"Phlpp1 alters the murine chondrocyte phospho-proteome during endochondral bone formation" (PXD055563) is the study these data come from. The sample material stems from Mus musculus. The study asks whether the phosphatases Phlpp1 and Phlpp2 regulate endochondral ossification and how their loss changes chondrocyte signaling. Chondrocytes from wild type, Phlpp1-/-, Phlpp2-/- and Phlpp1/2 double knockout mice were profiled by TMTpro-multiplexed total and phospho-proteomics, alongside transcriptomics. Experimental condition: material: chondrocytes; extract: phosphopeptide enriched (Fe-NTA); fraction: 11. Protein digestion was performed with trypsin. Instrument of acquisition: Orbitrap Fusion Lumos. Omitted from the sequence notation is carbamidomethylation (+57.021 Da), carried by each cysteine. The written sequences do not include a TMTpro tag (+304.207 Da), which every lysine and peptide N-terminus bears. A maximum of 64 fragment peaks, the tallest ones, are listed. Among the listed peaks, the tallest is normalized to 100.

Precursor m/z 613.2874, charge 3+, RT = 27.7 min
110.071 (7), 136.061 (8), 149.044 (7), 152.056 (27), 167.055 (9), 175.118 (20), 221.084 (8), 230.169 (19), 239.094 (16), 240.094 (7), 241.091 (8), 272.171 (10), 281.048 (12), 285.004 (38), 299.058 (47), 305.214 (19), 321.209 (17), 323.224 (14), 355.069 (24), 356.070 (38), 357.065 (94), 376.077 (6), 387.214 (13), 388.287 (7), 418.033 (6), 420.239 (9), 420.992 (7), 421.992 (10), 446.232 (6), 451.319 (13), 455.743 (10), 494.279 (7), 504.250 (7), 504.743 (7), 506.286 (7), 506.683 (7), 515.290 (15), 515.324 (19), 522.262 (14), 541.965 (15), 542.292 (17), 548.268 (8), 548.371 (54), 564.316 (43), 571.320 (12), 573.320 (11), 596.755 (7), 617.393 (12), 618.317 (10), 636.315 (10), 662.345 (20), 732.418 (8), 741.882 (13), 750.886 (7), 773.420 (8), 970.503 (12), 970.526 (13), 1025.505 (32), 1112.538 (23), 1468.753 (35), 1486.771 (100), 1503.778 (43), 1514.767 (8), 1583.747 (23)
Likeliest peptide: RENS(ph)HDS(ph)PK - 90%
Modifications: phosphorylation on S4 and phosphorylation on S7
Calculated mass: 1836.8418 Da
Share of listed intensity explained: 16%
Cleavages seen: 3 of 8
Source protein: Rho GTPase-activating protein 7 (Dlc1, Q9R0Z9)
Protein positions: 417-425
Observed mass: 1836.840 Da
Fragment ions:
548.37  y2+
1025.51  b6-H3PO4+
305.21  cleaved tag
451.32  y1+
387.21  b4-H3PO4++
617.39  y3-H3PO4+
455.74  b5-H3PO4++
773.42  b4-H3PO4+
732.42  y4-H3PO4+
110.07  imm H
596.76  b7-H3PO4++
504.74  b5++